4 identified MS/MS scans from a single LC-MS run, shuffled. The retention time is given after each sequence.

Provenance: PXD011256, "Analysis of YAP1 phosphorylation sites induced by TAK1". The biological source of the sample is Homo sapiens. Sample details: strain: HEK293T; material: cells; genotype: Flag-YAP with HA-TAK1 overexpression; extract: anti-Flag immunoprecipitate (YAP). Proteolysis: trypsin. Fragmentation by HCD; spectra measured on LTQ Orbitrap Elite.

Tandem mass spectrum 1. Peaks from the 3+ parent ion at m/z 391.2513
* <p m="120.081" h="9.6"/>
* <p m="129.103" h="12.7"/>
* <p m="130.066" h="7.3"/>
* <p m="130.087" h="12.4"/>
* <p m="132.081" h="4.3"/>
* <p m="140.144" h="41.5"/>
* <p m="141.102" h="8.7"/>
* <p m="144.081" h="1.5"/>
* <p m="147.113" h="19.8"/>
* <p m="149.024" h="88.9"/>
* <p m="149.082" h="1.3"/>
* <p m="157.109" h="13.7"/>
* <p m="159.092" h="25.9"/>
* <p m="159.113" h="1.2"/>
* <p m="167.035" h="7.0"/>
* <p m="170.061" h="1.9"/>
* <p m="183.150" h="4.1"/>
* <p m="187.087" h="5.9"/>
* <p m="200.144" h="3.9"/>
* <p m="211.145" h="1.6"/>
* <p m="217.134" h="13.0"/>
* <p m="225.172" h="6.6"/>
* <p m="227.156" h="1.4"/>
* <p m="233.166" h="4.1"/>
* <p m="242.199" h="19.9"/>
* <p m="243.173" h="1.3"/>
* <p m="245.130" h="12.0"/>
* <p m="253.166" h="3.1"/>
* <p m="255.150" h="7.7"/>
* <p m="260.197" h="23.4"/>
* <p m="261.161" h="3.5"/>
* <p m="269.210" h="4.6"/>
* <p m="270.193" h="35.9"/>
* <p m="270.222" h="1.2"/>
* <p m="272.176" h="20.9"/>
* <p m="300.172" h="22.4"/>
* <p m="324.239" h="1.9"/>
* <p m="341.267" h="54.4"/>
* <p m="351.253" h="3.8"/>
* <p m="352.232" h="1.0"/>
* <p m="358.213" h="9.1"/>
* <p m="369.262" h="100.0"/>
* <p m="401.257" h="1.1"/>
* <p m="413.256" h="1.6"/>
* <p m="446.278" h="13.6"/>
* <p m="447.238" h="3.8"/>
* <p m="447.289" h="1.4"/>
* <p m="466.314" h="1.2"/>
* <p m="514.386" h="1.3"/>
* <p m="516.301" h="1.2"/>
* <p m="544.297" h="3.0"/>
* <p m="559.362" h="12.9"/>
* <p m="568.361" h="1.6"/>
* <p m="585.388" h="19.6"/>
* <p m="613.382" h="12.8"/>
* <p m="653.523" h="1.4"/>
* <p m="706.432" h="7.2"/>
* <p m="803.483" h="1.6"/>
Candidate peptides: {"RLVPFLWLK": "99%"}
Annotation:
* <p m="120.081" h="9.6"/> = immonium F
* <p m="129.103" h="12.7"/> = y1-H2O
* <p m="130.066" h="7.3"/> = none
* <p m="130.087" h="12.4"/> = y1-NH3
* <p m="132.081" h="4.3"/> = none
* <p m="140.144" h="41.5"/> = none
* <p m="141.102" h="8.7"/> = none
* <p m="144.081" h="1.5"/> = none
* <p m="147.113" h="19.8"/> = y1
* <p m="149.024" h="88.9"/> = none
* <p m="149.082" h="1.3"/> = none
* <p m="157.109" h="13.7"/> = none
* <p m="159.092" h="25.9"/> = immonium W
* <p m="159.113" h="1.2"/> = none
* <p m="167.035" h="7.0"/> = none
* <p m="170.061" h="1.9"/> = none
* <p m="183.150" h="4.1"/> = none
* <p m="187.087" h="5.9"/> = none
* <p m="200.144" h="3.9"/> = none
* <p m="211.145" h="1.6"/> = none
* <p m="217.134" h="13.0"/> = internal PF-CO
* <p m="225.172" h="6.6"/> = none
* <p m="227.156" h="1.4"/> = none
* <p m="233.166" h="4.1"/> = internal FL-CO
* <p m="242.199" h="19.9"/> = a2
* <p m="243.173" h="1.3"/> = y2-NH3
* <p m="245.130" h="12.0"/> = internal PF
* <p m="253.166" h="3.1"/> = b2-NH3
* <p m="255.150" h="7.7"/> = none
* <p m="260.197" h="23.4"/> = y2
* <p m="261.161" h="3.5"/> = internal FL
* <p m="269.210" h="4.6"/> = none
* <p m="270.193" h="35.9"/> = b2
* <p m="270.222" h="1.2"/> = none
* <p m="272.176" h="20.9"/> = internal LW-CO
* <p m="300.172" h="22.4"/> = internal LW
* <p m="324.239" h="1.9"/> = none
* <p m="341.267" h="54.4"/> = a3
* <p m="351.253" h="3.8"/> = b3-H2O
* <p m="352.232" h="1.0"/> = b3-NH3
* <p m="358.213" h="9.1"/> = internal PFL
* <p m="369.262" h="100.0"/> = b3
* <p m="401.257" h="1.1"/> = none
* <p m="413.256" h="1.6"/> = internal LWL
* <p m="446.278" h="13.6"/> = y3
* <p m="447.238" h="3.8"/> = internal FLW
* <p m="447.289" h="1.4"/> = none
* <p m="466.314" h="1.2"/> = b4
* <p m="514.386" h="1.3"/> = none
* <p m="516.301" h="1.2"/> = none
* <p m="544.297" h="3.0"/> = internal PFLW
* <p m="559.362" h="12.9"/> = y4
* <p m="568.361" h="1.6"/> = none
* <p m="585.388" h="19.6"/> = a5
* <p m="613.382" h="12.8"/> = b5
* <p m="653.523" h="1.4"/> = none
* <p m="706.432" h="7.2"/> = y5
* <p m="803.483" h="1.6"/> = y6
RT: 62.1 min

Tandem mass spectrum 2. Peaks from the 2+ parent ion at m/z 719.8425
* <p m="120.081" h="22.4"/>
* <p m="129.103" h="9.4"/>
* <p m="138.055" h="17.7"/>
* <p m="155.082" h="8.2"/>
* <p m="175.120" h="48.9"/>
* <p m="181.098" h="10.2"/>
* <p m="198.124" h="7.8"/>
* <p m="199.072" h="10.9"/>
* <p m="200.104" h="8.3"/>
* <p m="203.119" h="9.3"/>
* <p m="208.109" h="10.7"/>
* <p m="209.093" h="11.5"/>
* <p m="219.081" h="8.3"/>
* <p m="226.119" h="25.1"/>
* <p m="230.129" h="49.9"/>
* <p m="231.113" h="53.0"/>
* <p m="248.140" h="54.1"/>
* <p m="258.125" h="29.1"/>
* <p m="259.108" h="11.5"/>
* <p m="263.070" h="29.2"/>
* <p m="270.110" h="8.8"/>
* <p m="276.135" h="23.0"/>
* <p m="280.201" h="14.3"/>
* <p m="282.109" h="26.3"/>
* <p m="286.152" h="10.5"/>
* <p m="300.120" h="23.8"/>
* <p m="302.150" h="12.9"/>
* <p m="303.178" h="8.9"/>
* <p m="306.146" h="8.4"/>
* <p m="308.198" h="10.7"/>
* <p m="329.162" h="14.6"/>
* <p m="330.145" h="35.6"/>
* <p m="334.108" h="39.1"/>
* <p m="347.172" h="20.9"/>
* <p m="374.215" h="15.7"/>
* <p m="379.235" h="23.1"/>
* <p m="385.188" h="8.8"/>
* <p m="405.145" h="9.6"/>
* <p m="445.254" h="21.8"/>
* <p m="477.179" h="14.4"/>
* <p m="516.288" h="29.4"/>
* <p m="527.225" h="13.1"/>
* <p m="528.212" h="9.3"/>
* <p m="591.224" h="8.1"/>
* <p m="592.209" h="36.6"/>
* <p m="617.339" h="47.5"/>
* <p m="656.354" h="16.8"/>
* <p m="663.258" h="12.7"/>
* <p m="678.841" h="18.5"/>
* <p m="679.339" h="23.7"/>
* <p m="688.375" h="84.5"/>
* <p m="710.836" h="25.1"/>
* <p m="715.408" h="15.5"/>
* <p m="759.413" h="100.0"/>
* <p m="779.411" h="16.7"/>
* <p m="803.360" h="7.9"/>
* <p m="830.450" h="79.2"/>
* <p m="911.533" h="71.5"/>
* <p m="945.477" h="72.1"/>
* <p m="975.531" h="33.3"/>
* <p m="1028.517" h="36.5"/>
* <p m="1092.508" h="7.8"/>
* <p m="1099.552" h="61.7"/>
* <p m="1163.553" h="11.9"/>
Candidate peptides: {"QFAM(ox)DAAATAAAQR": "99%"}
Annotation:
* <p m="120.081" h="22.4"/> = immonium F
* <p m="129.103" h="9.4"/> = none
* <p m="138.055" h="17.7"/> = none
* <p m="155.082" h="8.2"/> = none
* <p m="175.120" h="48.9"/> = y1
* <p m="181.098" h="10.2"/> = none
* <p m="198.124" h="7.8"/> = none
* <p m="199.072" h="10.9"/> = none
* <p m="200.104" h="8.3"/> = internal AQ
* <p m="203.119" h="9.3"/> = none
* <p m="208.109" h="10.7"/> = none
* <p m="209.093" h="11.5"/> = none
* <p m="219.081" h="8.3"/> = internal AM(ox)
* <p m="226.119" h="25.1"/> = none
* <p m="230.129" h="49.9"/> = none
* <p m="231.113" h="53.0"/> = none
* <p m="248.140" h="54.1"/> = a2
* <p m="258.125" h="29.1"/> = b2-H2O
* <p m="259.108" h="11.5"/> = b2-NH3
* <p m="263.070" h="29.2"/> = internal M(ox)D
* <p m="270.110" h="8.8"/> = none
* <p m="276.135" h="23.0"/> = b2
* <p m="280.201" h="14.3"/> = none
* <p m="282.109" h="26.3"/> = none
* <p m="286.152" h="10.5"/> = y2-NH3
* <p m="300.120" h="23.8"/> = none
* <p m="302.150" h="12.9"/> = none
* <p m="303.178" h="8.9"/> = y2
* <p m="306.146" h="8.4"/> = none
* <p m="308.198" h="10.7"/> = none
* <p m="329.162" h="14.6"/> = b3-H2O
* <p m="330.145" h="35.6"/> = b3-NH3
* <p m="334.108" h="39.1"/> = internal AM(ox)D
* <p m="347.172" h="20.9"/> = b3
* <p m="374.215" h="15.7"/> = y3
* <p m="379.235" h="23.1"/> = none
* <p m="385.188" h="8.8"/> = none
* <p m="405.145" h="9.6"/> = internal AM(ox)DA
* <p m="445.254" h="21.8"/> = y4
* <p m="477.179" h="14.4"/> = b4-NH3
* <p m="516.288" h="29.4"/> = y5
* <p m="527.225" h="13.1"/> = none
* <p m="528.212" h="9.3"/> = none
* <p m="591.224" h="8.1"/> = b5-H2O
* <p m="592.209" h="36.6"/> = b5-NH3
* <p m="617.339" h="47.5"/> = y6
* <p m="656.354" h="16.8"/> = none
* <p m="663.258" h="12.7"/> = none
* <p m="678.841" h="18.5"/> = none
* <p m="679.339" h="23.7"/> = none
* <p m="688.375" h="84.5"/> = y7
* <p m="710.836" h="25.1"/> = p-H2O++
* <p m="715.408" h="15.5"/> = none
* <p m="759.413" h="100.0"/> = y8
* <p m="779.411" h="16.7"/> = none
* <p m="803.360" h="7.9"/> = none
* <p m="830.450" h="79.2"/> = y9
* <p m="911.533" h="71.5"/> = none
* <p m="945.477" h="72.1"/> = y10
* <p m="975.531" h="33.3"/> = none
* <p m="1028.517" h="36.5"/> = y11-CH4SO
* <p m="1092.508" h="7.8"/> = y11
* <p m="1099.552" h="61.7"/> = y12-CH4SO
* <p m="1163.553" h="11.9"/> = y12
RT: 27.0 min

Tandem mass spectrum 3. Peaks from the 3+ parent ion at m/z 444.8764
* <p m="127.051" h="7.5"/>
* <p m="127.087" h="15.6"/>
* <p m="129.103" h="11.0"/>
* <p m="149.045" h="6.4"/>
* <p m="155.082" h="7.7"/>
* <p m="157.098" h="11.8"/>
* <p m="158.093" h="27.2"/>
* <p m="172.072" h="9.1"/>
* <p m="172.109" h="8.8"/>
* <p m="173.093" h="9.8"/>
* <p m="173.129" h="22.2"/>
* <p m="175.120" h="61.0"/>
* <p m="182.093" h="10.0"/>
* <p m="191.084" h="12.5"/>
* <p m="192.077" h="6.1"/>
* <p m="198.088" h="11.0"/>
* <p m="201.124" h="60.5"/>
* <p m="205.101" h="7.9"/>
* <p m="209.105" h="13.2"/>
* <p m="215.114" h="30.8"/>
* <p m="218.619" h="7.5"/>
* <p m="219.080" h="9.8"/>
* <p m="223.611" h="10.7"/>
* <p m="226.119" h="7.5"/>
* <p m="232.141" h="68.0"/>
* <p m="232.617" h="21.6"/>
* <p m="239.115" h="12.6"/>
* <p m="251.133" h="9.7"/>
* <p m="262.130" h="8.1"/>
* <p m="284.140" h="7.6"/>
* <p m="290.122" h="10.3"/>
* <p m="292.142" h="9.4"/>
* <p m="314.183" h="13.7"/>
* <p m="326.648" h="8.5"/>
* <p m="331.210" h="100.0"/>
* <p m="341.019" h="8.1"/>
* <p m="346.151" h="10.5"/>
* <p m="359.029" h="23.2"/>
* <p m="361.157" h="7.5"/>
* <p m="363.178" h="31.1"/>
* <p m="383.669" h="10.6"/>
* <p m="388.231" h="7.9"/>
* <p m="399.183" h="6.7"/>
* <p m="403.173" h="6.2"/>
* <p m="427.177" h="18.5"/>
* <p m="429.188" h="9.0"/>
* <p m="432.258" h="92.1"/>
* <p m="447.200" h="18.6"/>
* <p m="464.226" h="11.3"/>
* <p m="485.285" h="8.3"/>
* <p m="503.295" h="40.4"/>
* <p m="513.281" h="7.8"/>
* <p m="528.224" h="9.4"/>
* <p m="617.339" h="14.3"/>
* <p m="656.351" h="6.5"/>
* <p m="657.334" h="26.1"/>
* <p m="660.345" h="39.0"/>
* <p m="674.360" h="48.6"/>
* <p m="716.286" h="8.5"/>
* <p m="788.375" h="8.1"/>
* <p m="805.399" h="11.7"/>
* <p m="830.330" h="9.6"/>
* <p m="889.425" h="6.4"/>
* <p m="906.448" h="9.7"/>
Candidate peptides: {"M(ox)AAHTMGNATVGR": "99%"}
Annotation:
* <p m="127.051" h="7.5"/> = none
* <p m="127.087" h="15.6"/> = none
* <p m="129.103" h="11.0"/> = internal VG-CO
* <p m="149.045" h="6.4"/> = none
* <p m="155.082" h="7.7"/> = b2-CH4SO
* <p m="157.098" h="11.8"/> = internal VG
* <p m="158.093" h="27.2"/> = y1-NH3
* <p m="172.072" h="9.1"/> = internal GN
* <p m="172.109" h="8.8"/> = none
* <p m="173.093" h="9.8"/> = internal AT
* <p m="173.129" h="22.2"/> = internal TV-CO
* <p m="175.120" h="61.0"/> = y1
* <p m="182.093" h="10.0"/> = none
* <p m="191.084" h="12.5"/> = a2
* <p m="192.077" h="6.1"/> = none
* <p m="198.088" h="11.0"/> = none
* <p m="201.124" h="60.5"/> = internal TV
* <p m="205.101" h="7.9"/> = none
* <p m="209.105" h="13.2"/> = internal AH
* <p m="215.114" h="30.8"/> = y2-NH3
* <p m="218.619" h="7.5"/> = none
* <p m="219.080" h="9.8"/> = b2
* <p m="223.611" h="10.7"/> = none
* <p m="226.119" h="7.5"/> = b3-CH4SO
* <p m="232.141" h="68.0"/> = y2
* <p m="232.617" h="21.6"/> = none
* <p m="239.115" h="12.6"/> = internal HT
* <p m="251.133" h="9.7"/> = none
* <p m="262.130" h="8.1"/> = none
* <p m="284.140" h="7.6"/> = none
* <p m="290.122" h="10.3"/> = none
* <p m="292.142" h="9.4"/> = none
* <p m="314.183" h="13.7"/> = y3-NH3
* <p m="326.648" h="8.5"/> = none
* <p m="331.210" h="100.0"/> = y3
* <p m="341.019" h="8.1"/> = none
* <p m="346.151" h="10.5"/> = none
* <p m="359.029" h="23.2"/> = none
* <p m="361.157" h="7.5"/> = none
* <p m="363.178" h="31.1"/> = b4-CH4SO
* <p m="383.669" h="10.6"/> = none
* <p m="388.231" h="7.9"/> = none
* <p m="399.183" h="6.7"/> = a4
* <p m="403.173" h="6.2"/> = none
* <p m="427.177" h="18.5"/> = b4
* <p m="429.188" h="9.0"/> = none
* <p m="432.258" h="92.1"/> = y4
* <p m="447.200" h="18.6"/> = none
* <p m="464.226" h="11.3"/> = b5-CH4SO
* <p m="485.285" h="8.3"/> = y5-H2O
* <p m="503.295" h="40.4"/> = y5
* <p m="513.281" h="7.8"/> = none
* <p m="528.224" h="9.4"/> = b5
* <p m="617.339" h="14.3"/> = y6
* <p m="656.351" h="6.5"/> = y7-H2O
* <p m="657.334" h="26.1"/> = y7-NH3
* <p m="660.345" h="39.0"/> = none
* <p m="674.360" h="48.6"/> = y7
* <p m="716.286" h="8.5"/> = b7
* <p m="788.375" h="8.1"/> = y8-NH3
* <p m="805.399" h="11.7"/> = y8
* <p m="830.330" h="9.6"/> = b8
* <p m="889.425" h="6.4"/> = y9-NH3
* <p m="906.448" h="9.7"/> = y9
RT: 6.9 min

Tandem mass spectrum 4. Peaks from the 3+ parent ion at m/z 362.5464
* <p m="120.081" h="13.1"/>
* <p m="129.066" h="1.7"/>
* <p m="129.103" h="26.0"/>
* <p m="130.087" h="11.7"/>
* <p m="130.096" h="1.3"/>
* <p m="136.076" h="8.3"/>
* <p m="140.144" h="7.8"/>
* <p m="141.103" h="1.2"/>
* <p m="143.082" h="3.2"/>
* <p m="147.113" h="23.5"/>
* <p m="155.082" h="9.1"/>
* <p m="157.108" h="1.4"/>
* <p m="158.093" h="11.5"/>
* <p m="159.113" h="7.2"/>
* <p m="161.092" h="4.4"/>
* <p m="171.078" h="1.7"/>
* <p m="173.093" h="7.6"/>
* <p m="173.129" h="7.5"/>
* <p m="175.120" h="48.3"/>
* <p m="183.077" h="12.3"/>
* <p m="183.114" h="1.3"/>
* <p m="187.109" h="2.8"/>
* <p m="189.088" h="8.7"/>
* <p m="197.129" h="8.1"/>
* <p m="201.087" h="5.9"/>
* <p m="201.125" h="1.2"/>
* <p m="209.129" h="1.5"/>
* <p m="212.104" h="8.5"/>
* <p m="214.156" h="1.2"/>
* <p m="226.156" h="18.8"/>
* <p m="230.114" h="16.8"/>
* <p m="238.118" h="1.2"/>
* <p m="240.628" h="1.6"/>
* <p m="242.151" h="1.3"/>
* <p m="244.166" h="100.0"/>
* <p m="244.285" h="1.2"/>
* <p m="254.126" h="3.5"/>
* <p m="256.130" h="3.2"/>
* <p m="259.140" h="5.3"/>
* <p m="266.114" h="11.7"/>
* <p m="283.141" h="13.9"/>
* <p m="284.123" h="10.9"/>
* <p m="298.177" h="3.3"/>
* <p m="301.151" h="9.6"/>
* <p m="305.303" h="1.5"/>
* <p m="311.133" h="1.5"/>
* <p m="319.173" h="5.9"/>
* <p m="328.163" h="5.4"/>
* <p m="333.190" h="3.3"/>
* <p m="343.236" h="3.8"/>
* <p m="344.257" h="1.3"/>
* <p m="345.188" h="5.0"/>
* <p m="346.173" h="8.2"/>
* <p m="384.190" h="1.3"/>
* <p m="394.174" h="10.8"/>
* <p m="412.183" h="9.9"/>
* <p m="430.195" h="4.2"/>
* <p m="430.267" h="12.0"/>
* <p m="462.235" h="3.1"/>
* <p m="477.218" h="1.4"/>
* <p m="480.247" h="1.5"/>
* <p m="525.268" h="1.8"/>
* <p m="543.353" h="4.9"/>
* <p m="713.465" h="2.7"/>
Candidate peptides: {"EATQILSVPK": "99%"}
Annotation:
* <p m="120.081" h="13.1"/> = none
* <p m="129.066" h="1.7"/> = none
* <p m="129.103" h="26.0"/> = y1-H2O
* <p m="130.087" h="11.7"/> = y1-NH3
* <p m="130.096" h="1.3"/> = none
* <p m="136.076" h="8.3"/> = none
* <p m="140.144" h="7.8"/> = none
* <p m="141.103" h="1.2"/> = none
* <p m="143.082" h="3.2"/> = none
* <p m="147.113" h="23.5"/> = y1
* <p m="155.082" h="9.1"/> = none
* <p m="157.108" h="1.4"/> = none
* <p m="158.093" h="11.5"/> = none
* <p m="159.113" h="7.2"/> = none
* <p m="161.092" h="4.4"/> = none
* <p m="171.078" h="1.7"/> = none
* <p m="173.093" h="7.6"/> = a2
* <p m="173.129" h="7.5"/> = none
* <p m="175.120" h="48.3"/> = none
* <p m="183.077" h="12.3"/> = b2-H2O
* <p m="183.114" h="1.3"/> = none
* <p m="187.109" h="2.8"/> = none
* <p m="189.088" h="8.7"/> = none
* <p m="197.129" h="8.1"/> = none
* <p m="201.087" h="5.9"/> = b2
* <p m="201.125" h="1.2"/> = none
* <p m="209.129" h="1.5"/> = none
* <p m="212.104" h="8.5"/> = none
* <p m="214.156" h="1.2"/> = none
* <p m="226.156" h="18.8"/> = y2-H2O
* <p m="230.114" h="16.8"/> = none
* <p m="238.118" h="1.2"/> = none
* <p m="240.628" h="1.6"/> = none
* <p m="242.151" h="1.3"/> = none
* <p m="244.166" h="100.0"/> = y2
* <p m="244.285" h="1.2"/> = none
* <p m="254.126" h="3.5"/> = none
* <p m="256.130" h="3.2"/> = none
* <p m="259.140" h="5.3"/> = none
* <p m="266.114" h="11.7"/> = none
* <p m="283.141" h="13.9"/> = internal ATQ-H2O
* <p m="284.123" h="10.9"/> = b3-H2O
* <p m="298.177" h="3.3"/> = none
* <p m="301.151" h="9.6"/> = internal ATQ
* <p m="305.303" h="1.5"/> = none
* <p m="311.133" h="1.5"/> = none
* <p m="319.173" h="5.9"/> = none
* <p m="328.163" h="5.4"/> = none
* <p m="333.190" h="3.3"/> = none
* <p m="343.236" h="3.8"/> = y3
* <p m="344.257" h="1.3"/> = none
* <p m="345.188" h="5.0"/> = none
* <p m="346.173" h="8.2"/> = none
* <p m="384.190" h="1.3"/> = none
* <p m="394.174" h="10.8"/> = none
* <p m="412.183" h="9.9"/> = b4-H2O
* <p m="430.195" h="4.2"/> = b4
* <p m="430.267" h="12.0"/> = y4
* <p m="462.235" h="3.1"/> = none
* <p m="477.218" h="1.4"/> = none
* <p m="480.247" h="1.5"/> = none
* <p m="525.268" h="1.8"/> = b5-H2O
* <p m="543.353" h="4.9"/> = y5
* <p m="713.465" h="2.7"/> = none
RT: 35.4 min